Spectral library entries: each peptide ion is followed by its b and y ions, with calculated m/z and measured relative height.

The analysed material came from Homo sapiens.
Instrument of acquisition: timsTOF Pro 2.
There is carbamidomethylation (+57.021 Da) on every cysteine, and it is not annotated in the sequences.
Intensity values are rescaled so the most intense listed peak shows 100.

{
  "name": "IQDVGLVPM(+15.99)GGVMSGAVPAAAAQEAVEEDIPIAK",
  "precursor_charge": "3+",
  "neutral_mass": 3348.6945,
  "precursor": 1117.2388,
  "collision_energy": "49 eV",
  "mz": [428.287,541.371,626.351,656.398,725.419,777.904,785.440,861.949,911.483,914.483,1013.551,1084.589,1213.631,1313.659,1412.727,1483.764],
  "I": [46,44,44,7,100,69,95,7,69,55,62,47,28,36,48,7],
  "label": ["y4","y5","b6","y6","b7","y15++","y7","y17++","y18++","y8","y9","y10","y11","b13","y13","y14"]
}

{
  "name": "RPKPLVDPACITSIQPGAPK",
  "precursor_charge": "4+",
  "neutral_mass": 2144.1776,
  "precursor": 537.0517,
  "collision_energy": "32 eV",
  "mz": [244.166,315.203,346.234,372.224,382.256,403.748,452.274,469.277,479.309,487.793,567.808,592.393,597.336,624.350,674.874,691.461,710.420,718.390,797.452,806.488,882.472,898.499,974.578,1134.609],
  "I": [24,18,17,9,22,16,49,55,21,1,100,20,20,20,19,16,10,2,18,20,11,23,16,14],
  "label": ["y2","y3","b6++","y4","b3","b7++","b8++","y5","b4","b9++","b10++","b5","y6","b11++","b12++","b6","y7","b13++","y8","b7","y17++","y9","b9","b10"]
}

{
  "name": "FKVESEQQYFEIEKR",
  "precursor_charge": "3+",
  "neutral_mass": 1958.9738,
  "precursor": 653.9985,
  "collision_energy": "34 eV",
  "mz": [276.171,296.160,303.214,375.239,424.711,432.257,492.761,504.282,545.341,556.790,570.272,591.314,620.820,643.806,674.383,685.341,720.356,728.857,793.378,821.452,829.391,842.912,848.415,906.960,976.473,984.515,1112.573,1139.537,1240.632,1286.605,1369.675],
  "I": [22,2,30,14,15,17,17,5,79,13,26,10,30,26,31,18,34,10,16,100,6,15,18,16,25,55,11,5,8,16,9],
  "label": ["b2","b5++","y2","b3","b7++","y3","y7++","b4","y4","y8++","b9++","b5","y9++","b10++","y5","y10++","b6","y11++","y12++","y6","b13++","y13++","b7","y14++","b8","y7","y8","b9","y9","b10","y10"]
}

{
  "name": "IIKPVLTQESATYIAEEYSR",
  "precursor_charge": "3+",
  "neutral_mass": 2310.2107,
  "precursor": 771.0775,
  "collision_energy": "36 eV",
  "mz": [425.214,447.295,511.816,515.746,551.392,554.257,555.332,664.476,683.299,722.906,754.337,765.523,773.855,779.448,824.378,867.421,893.582,978.981,1022.624,1030.484,1043.029,1109.656,1131.532,1180.694,1202.569,1281.741,1289.601,1418.643],
  "I": [20,26,25,29,14,43,24,15,33,23,100,39,23,16,2,97,14,18,24,38,17,5,23,10,12,14,2,15],
  "label": ["y3","b8++","b9++","y8++","b5","y4","b10++","b6","y5","b13++","y6","b7","y13++","b14++","y14++","y7","b8","y17++","b9","y8","y18++","b10","y9","b11","y10","b12","y11","y12"]
}

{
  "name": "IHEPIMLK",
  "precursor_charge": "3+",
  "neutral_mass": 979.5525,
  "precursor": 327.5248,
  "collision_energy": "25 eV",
  "mz": [251.150,260.197,380.193,391.237,477.246,504.321],
  "I": [100,83,55,38,45,72],
  "label": ["b2","y2","b3","y3","b4","y4"]
}

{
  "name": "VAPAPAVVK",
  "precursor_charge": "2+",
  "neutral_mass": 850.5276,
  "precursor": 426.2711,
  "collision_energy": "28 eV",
  "mz": [246.181,268.166,339.203,345.250,416.287,436.255,507.293,513.340,584.377,606.361,681.429,752.466],
  "I": [33,34,41,37,25,29,37,67,49,33,100,32],
  "label": ["y2","b3","b4","y3","y4","b5","b6","y5","y6","b7","y7","y8"]
}

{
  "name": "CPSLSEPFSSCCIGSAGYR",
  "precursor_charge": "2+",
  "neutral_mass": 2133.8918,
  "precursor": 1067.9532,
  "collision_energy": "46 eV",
  "mz": [345.123,458.207,466.241,545.239,674.281,1669.666],
  "I": [100,84,8,45,62,8],
  "label": ["b3","b4","y4","b5","b6","b15"]
}

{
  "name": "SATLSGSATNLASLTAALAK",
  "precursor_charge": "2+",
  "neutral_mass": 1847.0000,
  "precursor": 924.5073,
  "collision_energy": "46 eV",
  "mz": [260.124,331.234,373.208,402.271,460.240,473.308,517.262,574.356,604.294,675.331,687.440,774.472,776.378,845.509,890.421,958.593,1003.505,1072.636,1161.575,1173.684,1244.721,1331.753,1388.774,1475.806],
  "I": [58,34,60,30,53,62,63,44,81,47,47,100,23,80,27,36,45,52,39,62,28,20,37,46],
  "label": ["b3","y3","b4","y4","b5","y5","b6","y6","b7","b8","y7","y8","b9","y9","b10","y10","b11","y11","b13","y12","y13","y14","y15","y16"]
}

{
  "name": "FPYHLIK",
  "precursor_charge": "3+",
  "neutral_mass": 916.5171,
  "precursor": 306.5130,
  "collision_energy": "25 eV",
  "mz": [273.129,373.281,386.213,510.340,545.251,658.335,673.403],
  "I": [56,57,41,39,51,25,100],
  "label": ["b4++","y3","b6++","y4","b4","b5","y5"]
}

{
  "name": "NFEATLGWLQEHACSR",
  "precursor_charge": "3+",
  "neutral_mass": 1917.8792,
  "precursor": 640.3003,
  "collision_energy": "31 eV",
  "mz": [262.119,315.642,380.164,391.161,422.182,444.193,462.198,493.219,500.735,563.246,593.775,622.285,630.278,678.828,729.351,759.320,764.870,829.375,829.391,887.379,919.431,1000.463,1186.542,1243.564,1457.695],
  "I": [24,41,52,27,28,35,33,20,33,35,65,96,60,45,32,34,100,49,70,38,15,61,12,18,18],
  "label": ["b2","y5++","y6++","b3","y3","y7++","b4","y4","y8++","b5","y9++","y10++","y5","y11++","y12++","y6","y13++","b14++","y14++","y7","b8","y8","y9","y10","y12"]
}